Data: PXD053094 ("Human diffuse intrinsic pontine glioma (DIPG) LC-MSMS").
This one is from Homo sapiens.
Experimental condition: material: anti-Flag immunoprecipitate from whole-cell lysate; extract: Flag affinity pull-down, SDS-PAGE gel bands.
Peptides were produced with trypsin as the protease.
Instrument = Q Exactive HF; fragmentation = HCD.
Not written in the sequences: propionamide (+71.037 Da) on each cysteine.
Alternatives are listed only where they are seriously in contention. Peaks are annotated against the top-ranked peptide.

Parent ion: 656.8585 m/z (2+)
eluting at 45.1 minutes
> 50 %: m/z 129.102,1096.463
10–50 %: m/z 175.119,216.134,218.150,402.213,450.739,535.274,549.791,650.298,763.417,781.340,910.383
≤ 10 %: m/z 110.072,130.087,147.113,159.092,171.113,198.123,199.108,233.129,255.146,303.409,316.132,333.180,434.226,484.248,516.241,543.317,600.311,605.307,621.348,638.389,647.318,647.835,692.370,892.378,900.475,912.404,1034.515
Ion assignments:
- 175.119: y(1)
- 763.417: y(7)
- 900.475: y(8)
- 450.739: y(8)++
- 549.791: y(10)++
- 600.311: y(11)++
- 692.370: b(7)
- 110.072: immonium H
First choice: LTPTHAASPVYR
ID confidence: very strong
PTMs: none
Chemical formula: C59H93N17O17
Error: +6.8 ppm
Explained intensity: 16%
Backbone bonds with an ion: 6 of 11
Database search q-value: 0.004
Species: Homo sapiens